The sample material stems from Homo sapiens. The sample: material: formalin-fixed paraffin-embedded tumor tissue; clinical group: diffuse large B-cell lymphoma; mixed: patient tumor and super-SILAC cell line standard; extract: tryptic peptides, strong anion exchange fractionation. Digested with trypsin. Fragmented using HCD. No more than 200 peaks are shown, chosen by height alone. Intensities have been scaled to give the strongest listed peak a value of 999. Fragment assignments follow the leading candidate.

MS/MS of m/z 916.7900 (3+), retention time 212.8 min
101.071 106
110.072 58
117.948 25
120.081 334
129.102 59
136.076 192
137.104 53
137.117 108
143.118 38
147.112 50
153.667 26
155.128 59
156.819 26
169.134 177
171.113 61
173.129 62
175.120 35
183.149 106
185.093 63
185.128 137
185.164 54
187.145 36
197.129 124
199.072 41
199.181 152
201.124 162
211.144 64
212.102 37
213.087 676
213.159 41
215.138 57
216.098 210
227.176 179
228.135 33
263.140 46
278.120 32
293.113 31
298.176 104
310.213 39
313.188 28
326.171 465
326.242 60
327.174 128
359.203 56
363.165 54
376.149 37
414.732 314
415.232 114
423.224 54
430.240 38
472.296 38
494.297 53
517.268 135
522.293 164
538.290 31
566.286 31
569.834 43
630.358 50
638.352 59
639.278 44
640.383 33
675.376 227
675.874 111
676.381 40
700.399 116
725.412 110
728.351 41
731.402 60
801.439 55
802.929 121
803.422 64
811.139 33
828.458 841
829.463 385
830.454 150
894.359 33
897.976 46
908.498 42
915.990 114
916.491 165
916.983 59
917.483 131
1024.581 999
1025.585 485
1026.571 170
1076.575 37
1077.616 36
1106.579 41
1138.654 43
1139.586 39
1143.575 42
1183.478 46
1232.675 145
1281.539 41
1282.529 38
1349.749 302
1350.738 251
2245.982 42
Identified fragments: 101.071 -> imm Q; 120.081 -> imm F; 175.120 -> y1; 199.072 -> b2-17; 216.098 -> b2; 298.176 -> VPT internal; 310.213 -> LPV internal; 326.171 -> PDL internal; 327.174 -> PDL internal isotope; 359.203 -> y3; 363.165 -> b3; 414.732 -> y8^2+; 415.232 -> y8^2+ isotope; 423.224 -> PDLP internal; 430.240 -> y4; 517.268 -> y5; 522.293 -> PDLPV internal; 630.358 -> y6; 639.278 -> b5; 675.376 -> y13^2+; 675.874 -> y13^2+ isotope; 676.381 -> y13^2+ 2nd isotope; 731.402 -> y7; 828.458 -> y8; 829.463 -> y8 isotope; 894.359 -> b8-17; 1024.581 -> y10; 1025.585 -> y10 isotope; 1281.539 -> b12-18; 1349.749 -> y13
Possible sequences: {"SQFFEQGSSDSVVPDLPVPTISAPSR isolated at M+1": "good"}
Chemical formula: C121H187N31O42; Calculated mass: 2746.3450 Da; Share of listed intensity explained: 52%; Observed mass: 2747.348 Da (M+1 peak)